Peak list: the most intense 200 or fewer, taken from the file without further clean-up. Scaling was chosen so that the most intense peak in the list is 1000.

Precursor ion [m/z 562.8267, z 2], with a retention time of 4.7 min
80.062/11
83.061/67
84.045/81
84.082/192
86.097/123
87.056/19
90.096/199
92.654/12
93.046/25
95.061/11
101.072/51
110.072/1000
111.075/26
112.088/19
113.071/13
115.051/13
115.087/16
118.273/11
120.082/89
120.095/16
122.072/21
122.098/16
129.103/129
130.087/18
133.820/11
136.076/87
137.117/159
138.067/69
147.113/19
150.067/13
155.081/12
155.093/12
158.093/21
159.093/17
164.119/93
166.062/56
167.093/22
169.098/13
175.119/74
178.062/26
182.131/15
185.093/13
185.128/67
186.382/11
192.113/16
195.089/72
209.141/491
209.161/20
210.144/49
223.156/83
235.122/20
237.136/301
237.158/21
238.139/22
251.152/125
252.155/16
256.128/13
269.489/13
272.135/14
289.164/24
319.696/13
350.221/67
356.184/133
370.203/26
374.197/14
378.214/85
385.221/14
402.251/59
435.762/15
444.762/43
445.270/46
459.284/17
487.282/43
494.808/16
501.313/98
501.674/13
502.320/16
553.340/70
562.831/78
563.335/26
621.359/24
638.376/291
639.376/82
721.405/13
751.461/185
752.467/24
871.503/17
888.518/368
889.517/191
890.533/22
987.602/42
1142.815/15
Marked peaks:
| m/z | ion |
|---|---|
| 86.097 | L/I immonium |
| 87.056 | int GG-CO |
| 110.072 | H immonium |
| 111.075 | H immonium isotope |
| 112.088 | R-NH3 immonium |
| 115.051 | int GG |
| 158.093 | y1-NH3 |
| 175.119 | y1 |
| 209.141 | a2 |
| 210.144 | a2 isotope |
| 223.156 | int HL-CO |
| 237.136 | b2 |
| 238.139 | b2 isotope |
| 251.152 | int HL |
| 252.155 | int HL isotope |
| 272.135 | y3-NH3 |
| 289.164 | y3 |
| 319.696 | y6 2+ |
| 350.221 | int VHL |
| 356.184 | b3-H2O |
| 374.197 | b3 |
| 385.221 | y4-NH3 |
| 402.251 | y4 |
| 444.762 | y8 2+ |
| 459.284 | a4 |
| 487.282 | b4 |
| 501.313 | y5 |
| 502.320 | y5 isotope |
| 562.831 | parent 2+ |
| 563.335 | parent 2+ isotope |
| 621.359 | y6-NH3 |
| 638.376 | y6 |
| 639.376 | y6 isotope |
| 751.461 | y7 |
| 752.467 | y7 isotope |
| 871.503 | y8-NH3 |
| 888.518 | y8 |
| 889.517 | y8 isotope |
| 987.602 | y9 |
Peptide call: HVHLHVLGGR
Confidence in the match: very strong, 99%
Mods: none | Monoisotopic mass: 1123.6363 Da | Error: +2.3 ppm | Explained intensity: 66% | Protein: Adenosine 5'-monophosphoramidase HINT1 (HINT1, P49773) | Residues: 110-119 | Neutral mass: 1123.639 Da | Residues the ladder does not order: none

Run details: Origin (species): Homo sapiens. Conditions of this sample: material: cultured colon cancer cells; method: Q Exactive LC-MS/MS. These are HCD spectra.